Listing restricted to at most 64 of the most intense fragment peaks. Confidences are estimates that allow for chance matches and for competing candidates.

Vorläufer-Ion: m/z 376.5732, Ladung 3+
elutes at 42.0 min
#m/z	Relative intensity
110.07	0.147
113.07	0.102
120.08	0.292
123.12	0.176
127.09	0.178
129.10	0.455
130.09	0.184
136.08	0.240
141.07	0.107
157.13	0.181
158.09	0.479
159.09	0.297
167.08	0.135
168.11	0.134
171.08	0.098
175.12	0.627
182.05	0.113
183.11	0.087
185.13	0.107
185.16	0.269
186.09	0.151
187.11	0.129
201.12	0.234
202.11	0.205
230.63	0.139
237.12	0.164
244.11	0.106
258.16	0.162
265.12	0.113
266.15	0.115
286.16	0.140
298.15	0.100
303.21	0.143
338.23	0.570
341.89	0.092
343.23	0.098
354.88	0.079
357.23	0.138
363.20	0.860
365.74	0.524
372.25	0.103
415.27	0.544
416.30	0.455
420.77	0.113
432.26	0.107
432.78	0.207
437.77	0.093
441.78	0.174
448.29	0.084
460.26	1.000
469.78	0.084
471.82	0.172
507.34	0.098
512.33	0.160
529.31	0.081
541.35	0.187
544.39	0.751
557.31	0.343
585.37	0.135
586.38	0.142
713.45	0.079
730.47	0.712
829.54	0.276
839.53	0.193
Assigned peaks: 175.12 y1 +R, 303.21 y2 +K, 416.30 y3 +I, 544.39 y4 +K, 730.47 y5 +W, 365.74 y5²⁺, 829.54 y6 +V, 415.27 y6²⁺, 471.82 y7²⁺ +I, 507.34 y8²⁺ +A, 186.09 b2 +NA, 713.45 y5-NH3, 357.23 y5-NH3²⁺, 158.09 a2, 159.09 imm W
Top candidate: NAIVWKIKR (99%)
Formula: C53H90N16O11; Calculated monoisotopic mass: 1126.6975 Da; Explained intensity: 36%; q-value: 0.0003; Protein's organism: Homo sapiens; Neutral mass: 1126.698 Da

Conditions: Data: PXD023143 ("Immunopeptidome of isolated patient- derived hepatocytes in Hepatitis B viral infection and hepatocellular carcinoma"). Source organism: Homo sapiens. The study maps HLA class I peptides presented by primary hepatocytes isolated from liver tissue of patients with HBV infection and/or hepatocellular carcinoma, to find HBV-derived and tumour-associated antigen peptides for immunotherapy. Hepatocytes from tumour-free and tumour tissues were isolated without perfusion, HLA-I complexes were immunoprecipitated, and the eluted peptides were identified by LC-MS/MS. Sample details: extract: HLA-I bound peptides (immunoprecipitation). The peptides went into the measurement without being digested by a protease. The spectra come from Orbitrap Fusion Lumos, and fragmentation was by HCD.